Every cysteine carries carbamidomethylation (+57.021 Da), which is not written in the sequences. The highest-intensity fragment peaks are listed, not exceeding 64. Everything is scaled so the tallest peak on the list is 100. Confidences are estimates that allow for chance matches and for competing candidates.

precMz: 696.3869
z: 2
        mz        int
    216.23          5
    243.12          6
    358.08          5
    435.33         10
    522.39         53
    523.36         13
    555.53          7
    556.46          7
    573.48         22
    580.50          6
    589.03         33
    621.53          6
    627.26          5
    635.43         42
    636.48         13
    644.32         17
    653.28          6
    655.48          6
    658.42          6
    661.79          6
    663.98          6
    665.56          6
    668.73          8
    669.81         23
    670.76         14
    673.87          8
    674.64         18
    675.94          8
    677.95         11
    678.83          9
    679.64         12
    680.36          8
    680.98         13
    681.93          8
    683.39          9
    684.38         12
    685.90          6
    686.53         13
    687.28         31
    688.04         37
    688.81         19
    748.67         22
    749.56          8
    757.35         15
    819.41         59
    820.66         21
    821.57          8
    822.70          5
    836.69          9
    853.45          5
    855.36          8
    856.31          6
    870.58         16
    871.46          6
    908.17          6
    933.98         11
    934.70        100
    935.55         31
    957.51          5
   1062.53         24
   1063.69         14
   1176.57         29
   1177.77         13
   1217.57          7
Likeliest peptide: SQNKDALISFLR
P(correct): 99%
Also possible: none
PTMs: none
Molecular formula: C61H102N18O19
Mass error: +1.7 ppm
Share of listed intensity explained: 61%
Backbone bonds with an ion: 9 of 11
Protein: N-acetylneuraminate lyase (Npl, Q9DCJ9)
Residues: 118-129
Organism: Mus musculus
Measured neutral mass: 1390.759 Da
Order not fixed by the main ion series: S1-Q2, F10-L11
Fragment assignments:
435.33: y(3)
522.39: y(4)
635.43: y(5)
748.67: y(6)
819.41: y(7)
934.70: y(8)
1062.53: y(9)
1176.57: y(10)
589.03: y(10) 2+
216.23: b(2)
573.48: b(5)
644.32: b(6)
757.35: b(7)
870.58: b(8)
957.51: b(9)
1217.57: b(11)
627.26: b(6)-NH3
853.45: b(8)-NH3
687.28: parent-H2O 2+
523.36: y(4) M+1
636.48: y(5) M+1
749.56: y(6) M+1
871.46: b(8) M+1
935.55: y(8) M+1
1063.69: y(9) M+1
1177.77: y(10) M+1

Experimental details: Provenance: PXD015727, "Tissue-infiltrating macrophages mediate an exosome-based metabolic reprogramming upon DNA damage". Taxon: Mus musculus. Recorded for this sample: run type: fraction series; material: bone marrow-derived macrophage conditioned medium; medium: serum-free medium; time: 24 hours culture; extract: SDS-PAGE gel slices, in-gel trypsin digest. Enzymatic digestion was performed using trypsin. The instrument used was LTQ Orbitrap. MS2 resolution: low (0.5 m/z tolerance).